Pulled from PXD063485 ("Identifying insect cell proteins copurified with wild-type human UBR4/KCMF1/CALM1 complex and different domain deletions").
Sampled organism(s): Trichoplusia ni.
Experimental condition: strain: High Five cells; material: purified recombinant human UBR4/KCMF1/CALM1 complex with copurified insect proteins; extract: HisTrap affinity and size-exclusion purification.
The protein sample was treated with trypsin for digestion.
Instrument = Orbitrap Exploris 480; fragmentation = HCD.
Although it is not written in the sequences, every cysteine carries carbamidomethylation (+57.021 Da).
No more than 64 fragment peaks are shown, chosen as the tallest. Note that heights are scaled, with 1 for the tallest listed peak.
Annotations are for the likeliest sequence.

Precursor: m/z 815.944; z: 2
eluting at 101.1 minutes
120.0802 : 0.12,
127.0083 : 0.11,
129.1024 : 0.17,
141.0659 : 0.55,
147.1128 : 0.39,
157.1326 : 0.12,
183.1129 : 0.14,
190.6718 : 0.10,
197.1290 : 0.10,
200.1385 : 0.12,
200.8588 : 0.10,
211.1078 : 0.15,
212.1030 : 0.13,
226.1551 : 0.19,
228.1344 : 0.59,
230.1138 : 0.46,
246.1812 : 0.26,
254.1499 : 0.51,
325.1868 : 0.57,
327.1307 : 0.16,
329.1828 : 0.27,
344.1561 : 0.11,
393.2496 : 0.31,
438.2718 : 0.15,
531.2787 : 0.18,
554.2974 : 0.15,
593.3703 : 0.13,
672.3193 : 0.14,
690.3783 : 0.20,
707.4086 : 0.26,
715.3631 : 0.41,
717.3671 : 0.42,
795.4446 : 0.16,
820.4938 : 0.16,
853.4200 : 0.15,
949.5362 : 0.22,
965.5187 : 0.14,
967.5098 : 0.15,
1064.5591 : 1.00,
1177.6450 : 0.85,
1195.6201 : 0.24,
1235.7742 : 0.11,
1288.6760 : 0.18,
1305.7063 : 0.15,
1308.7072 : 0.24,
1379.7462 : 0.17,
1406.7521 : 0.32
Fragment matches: 147.1128 y1; 531.2787 y5; 715.3631 y7; 141.0659 b1; 254.1499 b2; 325.1868 b3; 438.2718 b4; 129.1024 y1-H2O; 226.1551 a2
Likeliest peptide: (carb)-PLAIDLLHPSPASEK
Certainty: fair
Neutral mass: 1629.873 Da